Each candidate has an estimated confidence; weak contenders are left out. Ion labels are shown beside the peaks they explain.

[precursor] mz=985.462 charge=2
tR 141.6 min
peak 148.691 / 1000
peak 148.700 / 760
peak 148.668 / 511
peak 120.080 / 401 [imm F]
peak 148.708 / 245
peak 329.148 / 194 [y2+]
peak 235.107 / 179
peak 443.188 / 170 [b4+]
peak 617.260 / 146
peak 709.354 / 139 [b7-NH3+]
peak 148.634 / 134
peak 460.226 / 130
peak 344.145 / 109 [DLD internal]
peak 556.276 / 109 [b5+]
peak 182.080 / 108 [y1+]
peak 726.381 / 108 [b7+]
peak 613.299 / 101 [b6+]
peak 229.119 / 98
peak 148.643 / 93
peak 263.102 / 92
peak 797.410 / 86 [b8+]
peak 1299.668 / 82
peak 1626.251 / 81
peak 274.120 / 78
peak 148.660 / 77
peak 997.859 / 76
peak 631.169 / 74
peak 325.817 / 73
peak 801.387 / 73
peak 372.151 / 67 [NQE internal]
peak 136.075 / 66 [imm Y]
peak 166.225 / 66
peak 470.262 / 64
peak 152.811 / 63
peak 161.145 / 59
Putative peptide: ANQELGLALDSWDLDFY (very likely, 90%)
Elemental formula: C90H128N20O30
Calculated monoisotopic mass: 1968.9105 Da
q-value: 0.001
Protein: Phosphoribosylformylglycinamidine synthase (PFAS, O15067)
Protein positions: 187-203
Taxon: Homo sapiens
Neutral mass: 1968.909 Da
Peptide ends: one end was not made by the enzyme
Residues the ladder does not order: A1-E4, L9-D15

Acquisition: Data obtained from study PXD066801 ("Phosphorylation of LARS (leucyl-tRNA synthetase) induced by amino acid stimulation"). Sample origin: Homo sapiens. The study asks which post-translational modifications leucyl-tRNA synthetase (LARS) acquires when cells are stimulated with amino acids, linked to its lysosomal, mTORC1-activating role. FLAG-tagged LARS expressed in HEK293T cells was affinity-purified after 24 h amino acid starvation or after 1 h amino acid restimulation, and the LARS gel band was analysed for phosphorylation. The sample: strain: HEK293T; material: cells; genotype: overexpression of FLAG-tagged LARS; extract: anti-FLAG affinity purification, in-gel digest of LARS band. Protein cleavage by trypsin. The measurements were made on Orbitrap Eclipse.